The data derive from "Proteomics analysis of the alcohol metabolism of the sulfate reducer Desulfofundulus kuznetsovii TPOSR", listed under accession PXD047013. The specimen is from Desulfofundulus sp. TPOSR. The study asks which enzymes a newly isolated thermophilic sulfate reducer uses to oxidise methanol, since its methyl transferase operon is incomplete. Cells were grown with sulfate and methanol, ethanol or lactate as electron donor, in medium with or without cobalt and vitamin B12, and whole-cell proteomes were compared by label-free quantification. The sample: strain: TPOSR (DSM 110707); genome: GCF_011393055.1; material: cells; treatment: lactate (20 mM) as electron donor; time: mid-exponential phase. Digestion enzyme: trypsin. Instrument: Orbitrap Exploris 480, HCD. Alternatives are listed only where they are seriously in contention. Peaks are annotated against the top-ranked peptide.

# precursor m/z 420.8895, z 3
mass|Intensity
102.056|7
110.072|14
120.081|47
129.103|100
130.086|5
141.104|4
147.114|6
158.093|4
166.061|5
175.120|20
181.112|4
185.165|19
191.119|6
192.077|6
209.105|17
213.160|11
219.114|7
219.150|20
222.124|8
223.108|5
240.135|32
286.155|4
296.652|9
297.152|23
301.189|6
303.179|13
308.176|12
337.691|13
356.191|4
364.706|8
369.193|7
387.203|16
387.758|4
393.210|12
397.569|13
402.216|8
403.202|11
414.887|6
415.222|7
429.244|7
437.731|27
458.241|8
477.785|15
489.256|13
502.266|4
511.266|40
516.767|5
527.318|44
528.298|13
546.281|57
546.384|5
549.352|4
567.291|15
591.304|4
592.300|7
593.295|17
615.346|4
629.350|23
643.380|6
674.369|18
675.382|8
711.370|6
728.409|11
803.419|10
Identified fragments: [(175.120, "y1 +R"), (303.179, "y2 +Q"), (489.256, "y3 +W"), (546.281, "y4 +G"), (674.369, "y5 +K"), (337.691, "y5²⁺"), (803.419, "y6 +E"), (402.216, "y6²⁺"), (437.731, "y7²⁺ +A"), (511.266, "y8²⁺ +F"), (240.135, "b2 +[-17.0265]-QK"), (387.203, "b3 +F"), (458.241, "b4 +A"), (158.093, "y1-NH3"), (286.155, "y2-NH3"), (393.210, "y6-H2O²⁺"), (502.266, "y8-H2O²⁺"), (222.124, "b2-H2O"), (223.108, "b2-NH3"), (369.193, "b3-H2O"), (414.887, "precursor-H2O³⁺"), (191.119, "FA-CO internal"), (219.114, "FA internal"), (102.056, "immonium E"), (120.081, "immonium F"), (415.222, "precursor-H2O³⁺ 13C")]
Assignment: [-17.0265]-QKFAEKGWQR
Match probability: 0.99
Chemical formula: C58H85N17O15
Calculated monoisotopic mass: 1259.6411 Da
Mass error: +4.4 ppm
Backbone bonds with an ion: 8 of 9
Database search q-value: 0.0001
Measured neutral mass: 1259.647 Da